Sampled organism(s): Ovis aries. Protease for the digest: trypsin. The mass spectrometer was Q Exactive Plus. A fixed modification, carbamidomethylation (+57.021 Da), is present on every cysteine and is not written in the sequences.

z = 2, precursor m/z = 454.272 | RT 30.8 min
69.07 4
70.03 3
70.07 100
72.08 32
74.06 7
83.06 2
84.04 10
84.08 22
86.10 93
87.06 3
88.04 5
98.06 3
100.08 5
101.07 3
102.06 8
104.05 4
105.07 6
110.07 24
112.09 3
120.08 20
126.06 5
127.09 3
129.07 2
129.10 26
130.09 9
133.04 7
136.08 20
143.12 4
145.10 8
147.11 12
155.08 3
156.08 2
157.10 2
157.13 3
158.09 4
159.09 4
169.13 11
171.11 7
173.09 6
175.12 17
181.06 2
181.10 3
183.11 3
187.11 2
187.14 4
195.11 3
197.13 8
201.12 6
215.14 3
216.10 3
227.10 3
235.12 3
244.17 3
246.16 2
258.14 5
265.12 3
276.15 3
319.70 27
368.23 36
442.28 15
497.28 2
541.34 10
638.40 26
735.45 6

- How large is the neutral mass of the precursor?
  Computed: 906.529 Da. Method: (m/z − 1.00728) × 2.

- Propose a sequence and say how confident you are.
  ATPPVGPLR
Conf.: 99%
Close rivals: none in contention

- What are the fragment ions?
  P immonium at 70.07 | V immonium at 72.08 | T immonium at 74.06 | L/I immonium at 86.10 | R-NH3 immonium at 112.09 | int VG-CO at 129.10 | a2 at 145.10 | b2-H2O at 155.08 | int VG at 157.10 | y1-NH3 at 158.09 | int PV-CO at 169.13 | b2 at 173.09 | y1 at 175.12 | int PP at 195.11 | int PV at 197.13 | y6 2+ at 319.70 | y7 2+ at 368.23 | y4 at 442.28 | y5 at 541.34 | y6 at 638.40 | y7 at 735.45